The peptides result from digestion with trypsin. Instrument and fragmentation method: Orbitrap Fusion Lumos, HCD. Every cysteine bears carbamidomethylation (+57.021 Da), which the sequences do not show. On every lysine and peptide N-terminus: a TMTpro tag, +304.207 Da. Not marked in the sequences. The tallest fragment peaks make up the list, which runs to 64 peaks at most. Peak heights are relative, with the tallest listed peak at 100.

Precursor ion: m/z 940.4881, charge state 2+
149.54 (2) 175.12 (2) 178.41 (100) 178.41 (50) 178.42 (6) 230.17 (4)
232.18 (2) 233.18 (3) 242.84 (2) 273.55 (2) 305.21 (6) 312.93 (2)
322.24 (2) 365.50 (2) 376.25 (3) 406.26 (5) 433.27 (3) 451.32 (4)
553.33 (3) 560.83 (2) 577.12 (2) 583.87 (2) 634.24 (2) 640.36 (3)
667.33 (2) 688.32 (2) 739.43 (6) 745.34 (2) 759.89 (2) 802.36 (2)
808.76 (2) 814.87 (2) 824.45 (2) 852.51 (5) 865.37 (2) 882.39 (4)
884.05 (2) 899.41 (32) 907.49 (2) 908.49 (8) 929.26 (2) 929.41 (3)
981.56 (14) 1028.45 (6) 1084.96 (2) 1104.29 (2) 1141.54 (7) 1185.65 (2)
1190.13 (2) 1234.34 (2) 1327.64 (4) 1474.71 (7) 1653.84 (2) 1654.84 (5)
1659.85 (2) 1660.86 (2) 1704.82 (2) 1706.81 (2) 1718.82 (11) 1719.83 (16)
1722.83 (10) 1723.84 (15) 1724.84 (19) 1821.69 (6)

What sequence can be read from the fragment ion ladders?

Precursor record: m/z 940.4881 | charge 2+ | neutral mass 1878.962 Da.

y ions read from the C-terminal end; the starting point is water plus a proton (19.018):
y1 175.12: +156.10 = R
y ion 688.32: +513.20 = a stretch that the mass alone does not identify
y ion 745.34: +57.02 = G
y ion 802.36: +57.02 = G
y ion 899.41: +97.05 = P
y ion 1028.45: +129.04 = E
y ion 1141.54: +113.09 = L/I
y ion 1327.64: +186.10 = possibly S + V
y ion 1474.71: +147.07 = F
Spacing between the final y ion and MH+: 405.26 = T with the terminal +304.21

Starting from a proton (1.007), the b series reads from the N-terminus:
b1 406.26: +405.25 = T with the terminal +304.21
b2 553.33: +147.07 = F
b3 640.36: +87.03 = S
b4 739.43: +99.07 = V
b5 852.51: +113.08 = L/I
b6 981.56: +129.05 = E

These steps get as far as TFSVLEPGG[513.20]R, leaving the gaps open. Any L could be I.

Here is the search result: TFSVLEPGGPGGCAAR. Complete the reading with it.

The gap of 513.20 is PGGC[+57.0215]AA, calculated 513.201.
The peptide's calculated mass is 1878.958 Da.

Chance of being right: 99%
Fragment ions: y1 175.12 | tag ion 305.21 | b1 406.26 | b2 553.33 | b3 640.36 | y7 688.32 | b4 739.43 | y8 745.34 | y9 802.36 | b5 852.51 | y10-17 882.39 | y10 899.41 | b6 981.56 | y11 1028.45 | y12 1141.54 | y14 1327.64 | y15 1474.71